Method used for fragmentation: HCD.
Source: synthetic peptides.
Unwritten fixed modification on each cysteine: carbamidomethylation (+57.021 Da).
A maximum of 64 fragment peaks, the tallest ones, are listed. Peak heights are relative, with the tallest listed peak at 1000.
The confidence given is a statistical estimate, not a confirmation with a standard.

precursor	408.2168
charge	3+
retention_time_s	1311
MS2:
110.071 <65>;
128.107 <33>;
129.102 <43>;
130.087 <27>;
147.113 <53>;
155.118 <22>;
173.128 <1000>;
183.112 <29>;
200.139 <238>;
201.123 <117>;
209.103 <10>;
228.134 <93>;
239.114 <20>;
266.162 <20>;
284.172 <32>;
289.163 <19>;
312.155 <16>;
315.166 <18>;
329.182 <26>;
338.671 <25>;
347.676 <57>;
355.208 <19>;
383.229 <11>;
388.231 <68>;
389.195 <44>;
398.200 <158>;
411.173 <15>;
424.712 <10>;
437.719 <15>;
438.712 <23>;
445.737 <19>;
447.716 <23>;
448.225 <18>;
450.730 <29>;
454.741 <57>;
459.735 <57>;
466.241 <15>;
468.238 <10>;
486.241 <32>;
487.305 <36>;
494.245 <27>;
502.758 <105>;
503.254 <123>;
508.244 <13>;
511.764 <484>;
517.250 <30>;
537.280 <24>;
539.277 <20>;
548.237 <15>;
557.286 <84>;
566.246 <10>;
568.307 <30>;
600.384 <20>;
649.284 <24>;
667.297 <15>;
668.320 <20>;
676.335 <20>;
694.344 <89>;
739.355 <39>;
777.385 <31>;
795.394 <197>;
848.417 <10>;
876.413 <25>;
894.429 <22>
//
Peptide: SINITHAMAHK (very high)
Modified residues: none; Calculated mass: 1221.6288 Da; Error: -0.2 ppm; Explained intensity: 81%; Neutral mass: 1221.629 Da; Residues whose order the peaks leave open: A7-M8
Ion assignments: 147.113 -> y1+, 284.172 -> y2+, 355.208 -> y3+, 557.286 -> y5+, 694.344 -> y6+, 347.676 -> y6++, 795.394 -> y7+, 398.200 -> y7++, 454.741 -> y8++, 511.764 -> y9++, 568.307 -> y10++, 201.123 -> b2+, 315.166 -> b3+, 129.102 -> y1-H2O+, 130.087 -> y1-NH3+, 266.162 -> y2-H2O+, 468.238 -> y4-H2O+, 777.385 -> y7-H2O+, 389.195 -> y7-H2O++, 445.737 -> y8-H2O++, 502.758 -> y9-H2O++, 503.254 -> y9-NH3++, 183.112 -> b2-H2O+, 173.128 -> a2+, 200.139 -> internal IN-CO, 209.103 -> internal HA, 228.134 -> internal IN, 239.114 -> internal TH, 329.182 -> internal NIT, 466.241 -> internal NITH, 110.071 -> imm(H)